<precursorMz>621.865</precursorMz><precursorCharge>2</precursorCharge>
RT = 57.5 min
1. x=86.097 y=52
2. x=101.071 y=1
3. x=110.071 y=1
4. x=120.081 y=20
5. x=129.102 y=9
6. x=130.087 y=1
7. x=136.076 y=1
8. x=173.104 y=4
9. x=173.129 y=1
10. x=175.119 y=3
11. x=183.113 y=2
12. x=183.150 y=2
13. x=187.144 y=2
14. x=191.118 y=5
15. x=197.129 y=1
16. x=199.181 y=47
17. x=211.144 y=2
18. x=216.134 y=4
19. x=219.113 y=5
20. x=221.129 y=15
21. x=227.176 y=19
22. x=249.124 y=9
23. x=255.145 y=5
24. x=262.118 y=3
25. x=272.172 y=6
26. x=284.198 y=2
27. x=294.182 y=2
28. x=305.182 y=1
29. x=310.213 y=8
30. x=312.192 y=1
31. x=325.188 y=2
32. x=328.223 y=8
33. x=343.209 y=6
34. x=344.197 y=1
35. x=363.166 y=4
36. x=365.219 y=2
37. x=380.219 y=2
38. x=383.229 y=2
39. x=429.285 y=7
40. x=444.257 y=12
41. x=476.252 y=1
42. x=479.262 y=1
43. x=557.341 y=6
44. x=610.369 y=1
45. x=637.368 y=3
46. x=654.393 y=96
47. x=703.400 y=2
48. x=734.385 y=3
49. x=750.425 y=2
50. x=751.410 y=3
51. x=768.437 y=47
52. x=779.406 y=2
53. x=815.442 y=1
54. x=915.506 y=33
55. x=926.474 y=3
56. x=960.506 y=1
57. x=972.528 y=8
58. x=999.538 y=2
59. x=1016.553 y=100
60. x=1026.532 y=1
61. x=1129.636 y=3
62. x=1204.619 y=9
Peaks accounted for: imm L/I (86.097) | imm F (120.081) | y1 (175.119) | internal PL-CO (183.150) | a2 (199.181) | internal PL (211.144) | internal TF-CO (221.129) | b2 (227.176) | internal TF (249.124) | y2-NH3 (255.145) | internal FN (262.118) | y2 (272.172) | internal PLT-H2O (294.182) | b3-H2O (310.213) | internal PLT (312.192) | internal NPL (325.188) | b3 (328.223) | y3 (343.209) | internal TFN (363.166) | internal PLTA (383.229) | y4 (444.257) | internal ITFN (476.252) | y5 (557.341) | y6-NH3 (637.368) | y6 (654.393) | y7-H2O (750.425) | y7-NH3 (751.410) | y7 (768.437) | y8 (915.506) | y9 (1016.553) | y10 (1129.636)
Peptide call: LITFNPLTAPR
P(correct): 0.99
Modifications: none
Chemical formula: C58H95N15O15
Theoretical neutral mass: 1241.7132 Da
Matched intensity: 86%
Bond coverage: 10 of 10
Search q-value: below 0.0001

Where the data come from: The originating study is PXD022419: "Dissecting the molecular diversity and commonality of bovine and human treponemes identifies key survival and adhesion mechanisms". Conditions of this sample: organism: Treponema phagedenis; material: cell pellet. The proteins were cleaved with trypsin. Acquired on Q Exactive.